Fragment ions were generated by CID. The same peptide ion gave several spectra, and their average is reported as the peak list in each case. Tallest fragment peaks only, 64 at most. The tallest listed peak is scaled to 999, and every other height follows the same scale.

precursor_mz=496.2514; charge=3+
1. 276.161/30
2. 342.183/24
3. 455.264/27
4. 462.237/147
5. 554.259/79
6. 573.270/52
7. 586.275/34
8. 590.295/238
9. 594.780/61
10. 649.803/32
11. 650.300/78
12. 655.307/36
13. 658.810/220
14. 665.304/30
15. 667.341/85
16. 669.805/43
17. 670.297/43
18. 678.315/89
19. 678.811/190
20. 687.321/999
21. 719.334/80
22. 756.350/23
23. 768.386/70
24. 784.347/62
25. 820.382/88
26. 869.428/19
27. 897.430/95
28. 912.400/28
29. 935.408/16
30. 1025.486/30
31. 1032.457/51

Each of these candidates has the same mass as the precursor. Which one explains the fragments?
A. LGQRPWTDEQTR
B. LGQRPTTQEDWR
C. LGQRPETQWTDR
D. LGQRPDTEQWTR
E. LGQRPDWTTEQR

Final answer: D, LGQRPDTEQWTR. The b and y ions that match come to 7 for A, 6 for B, 6 for C, 15 for D and 8 for E.

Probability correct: 0.99
Marked peaks: 687.321 = y11 2+ | 590.295 = y4 | 658.810 = y10 2+ | 678.811 = y11-NH3 2+ | 462.237 = y3 | 897.430 = b8 | 678.315 = y11-H2O 2+ | 820.382 = y6 | 667.341 = b6 | 719.334 = y5 | 768.386 = b7 | 594.780 = y9 2+ | 573.270 = y4-NH3 | 1032.457 = y8 | 586.275 = y9-NH3 2+ | 649.803 = y10-H2O 2+ | 276.161 = y2 | 1025.486 = b9 | 455.264 = b4 | 342.183 = int(GQR) | 869.428 = a8 | 935.408 = y7